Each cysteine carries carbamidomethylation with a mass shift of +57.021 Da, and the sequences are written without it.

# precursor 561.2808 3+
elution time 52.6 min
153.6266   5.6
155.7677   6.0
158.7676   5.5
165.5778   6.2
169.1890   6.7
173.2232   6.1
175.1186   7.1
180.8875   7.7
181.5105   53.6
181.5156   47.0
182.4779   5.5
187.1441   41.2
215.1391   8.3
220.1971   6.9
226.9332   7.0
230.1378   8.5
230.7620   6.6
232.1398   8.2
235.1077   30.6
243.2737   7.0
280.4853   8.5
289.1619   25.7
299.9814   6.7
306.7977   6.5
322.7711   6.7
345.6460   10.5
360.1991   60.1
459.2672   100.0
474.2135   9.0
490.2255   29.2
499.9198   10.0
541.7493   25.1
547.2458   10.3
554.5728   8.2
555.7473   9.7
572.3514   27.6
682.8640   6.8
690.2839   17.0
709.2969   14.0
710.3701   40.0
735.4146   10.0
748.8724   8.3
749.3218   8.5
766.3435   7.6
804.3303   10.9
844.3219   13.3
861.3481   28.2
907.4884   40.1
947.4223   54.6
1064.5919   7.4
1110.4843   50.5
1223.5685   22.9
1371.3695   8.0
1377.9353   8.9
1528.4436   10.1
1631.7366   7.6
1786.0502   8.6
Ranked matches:
1. DFGLRENDYIVAGGR | firm
Elemental formula: C73H112N22O24
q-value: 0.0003
Source protein: BPL/LPL catalytic domain-containing protein (CHLRE_01g053750v5, A0A2K3E884)
Position in protein: 131-145
Taxon: Chlamydomonas reinhardtii
Labelled peaks: y1+ at 175.1186, y5++ at 230.1378, y2+ at 232.1398, a2+ at 235.1077, y3+ at 289.1619, y4+ at 360.1991, y5+ at 459.2672, b8++ at 474.2135, b9++ at 555.7473, y6+ at 572.3514, y13++ at 710.3701, y7+ at 735.4146, b8+ at 947.4223, b9+ at 1110.4843, b10+ at 1223.5685

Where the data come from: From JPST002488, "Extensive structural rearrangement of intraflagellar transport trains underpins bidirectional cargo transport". This one is from Chlamydomonas reinhardtii. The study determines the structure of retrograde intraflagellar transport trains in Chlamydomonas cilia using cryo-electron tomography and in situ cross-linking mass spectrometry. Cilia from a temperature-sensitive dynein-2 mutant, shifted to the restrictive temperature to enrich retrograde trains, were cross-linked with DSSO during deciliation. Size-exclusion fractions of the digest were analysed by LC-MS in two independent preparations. Recorded for this sample: strain: CC-4422 (dhc1b-3, mt+); genotype: dhc1b-3 temperature-sensitive dynein-2 heavy chain mutant; material: cilia; treatment: 34 °C for 10 hours, in situ DSSO cross-linking; medium: Tris-acetate-phosphate (TAP); extract: DSSO cross-linked peptides, size exclusion chromatography fraction; fraction: SEC B12. Proteins were cut into peptides with trypsin. Measurements were performed with Orbitrap Eclipse as the instrument.